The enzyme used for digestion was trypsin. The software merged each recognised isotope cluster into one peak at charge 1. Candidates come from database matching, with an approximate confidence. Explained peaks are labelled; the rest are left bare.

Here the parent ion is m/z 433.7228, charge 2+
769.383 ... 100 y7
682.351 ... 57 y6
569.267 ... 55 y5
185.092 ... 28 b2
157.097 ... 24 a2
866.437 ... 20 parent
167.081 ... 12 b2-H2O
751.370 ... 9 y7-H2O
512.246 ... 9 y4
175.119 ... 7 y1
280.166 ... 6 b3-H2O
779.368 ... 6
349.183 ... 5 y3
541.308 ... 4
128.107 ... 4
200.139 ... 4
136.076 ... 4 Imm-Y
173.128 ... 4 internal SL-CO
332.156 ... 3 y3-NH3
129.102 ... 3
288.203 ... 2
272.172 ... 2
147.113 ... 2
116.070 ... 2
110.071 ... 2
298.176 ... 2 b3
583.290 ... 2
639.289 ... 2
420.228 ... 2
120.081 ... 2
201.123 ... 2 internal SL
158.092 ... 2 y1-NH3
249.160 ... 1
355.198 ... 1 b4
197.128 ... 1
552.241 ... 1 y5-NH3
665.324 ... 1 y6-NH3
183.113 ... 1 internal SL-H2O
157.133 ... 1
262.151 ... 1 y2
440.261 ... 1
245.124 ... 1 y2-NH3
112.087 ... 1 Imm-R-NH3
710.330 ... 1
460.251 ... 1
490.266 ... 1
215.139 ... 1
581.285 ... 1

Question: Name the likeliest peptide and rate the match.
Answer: PSLGYSSR - 99%

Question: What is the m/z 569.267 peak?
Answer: Peak m/z 569.267 -> y5: the last 5 residues (GYSSR), charge 1+.

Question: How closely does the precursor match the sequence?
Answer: The theoretical m/z is 433.7220, which gives an error of +1.9 ppm.

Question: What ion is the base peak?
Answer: m/z 769.383 represents y7, namely the last 7 residues (SLGYSSR), charge 1+.